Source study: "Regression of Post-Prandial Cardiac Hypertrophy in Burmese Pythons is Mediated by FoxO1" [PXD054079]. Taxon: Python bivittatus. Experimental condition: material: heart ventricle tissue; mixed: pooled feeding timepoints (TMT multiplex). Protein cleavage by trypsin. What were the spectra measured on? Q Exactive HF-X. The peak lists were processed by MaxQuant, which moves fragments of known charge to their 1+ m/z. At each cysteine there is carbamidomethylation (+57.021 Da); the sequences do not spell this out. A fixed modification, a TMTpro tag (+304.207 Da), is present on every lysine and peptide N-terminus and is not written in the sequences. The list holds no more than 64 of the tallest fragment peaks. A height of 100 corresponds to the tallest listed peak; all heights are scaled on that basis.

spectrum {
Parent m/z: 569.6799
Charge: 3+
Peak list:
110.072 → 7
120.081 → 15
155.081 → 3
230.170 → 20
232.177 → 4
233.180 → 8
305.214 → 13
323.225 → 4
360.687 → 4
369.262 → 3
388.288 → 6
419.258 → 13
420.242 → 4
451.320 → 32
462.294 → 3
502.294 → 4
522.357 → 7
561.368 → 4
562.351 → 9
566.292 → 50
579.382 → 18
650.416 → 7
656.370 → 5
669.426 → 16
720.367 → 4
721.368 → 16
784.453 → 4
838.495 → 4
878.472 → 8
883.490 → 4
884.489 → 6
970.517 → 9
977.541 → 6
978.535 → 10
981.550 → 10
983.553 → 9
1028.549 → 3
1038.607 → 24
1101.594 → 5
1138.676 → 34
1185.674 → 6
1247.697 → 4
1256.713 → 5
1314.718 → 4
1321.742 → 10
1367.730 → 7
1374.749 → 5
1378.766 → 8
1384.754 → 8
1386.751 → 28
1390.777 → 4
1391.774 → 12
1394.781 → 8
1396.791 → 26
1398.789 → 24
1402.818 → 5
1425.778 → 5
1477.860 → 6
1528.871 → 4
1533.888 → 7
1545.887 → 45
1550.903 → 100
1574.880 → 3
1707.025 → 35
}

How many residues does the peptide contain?
7 amino acid residues.

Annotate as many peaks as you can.
ion	m/z
immonium F	120.081
whole tag	305.214
b1 2+	369.262
y1	451.320
b3 2+	462.294
y2	522.357
y3	669.426
y4	784.453
y6	970.517
b4	1038.607
b5	1185.674
b6	1256.713
precursor	1707.025

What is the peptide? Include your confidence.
{"KGEDFAK": "secure"}

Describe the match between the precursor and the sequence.
Error -0.3 ppm vs. calculated m/z 569.6801.

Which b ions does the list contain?
b1, b3, b4, b5 and b6.

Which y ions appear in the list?
y1, y2, y3, y4 and y6.

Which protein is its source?
Malate dehydrogenase (MDH2, A0A9F2WB68), residues 329 to 335.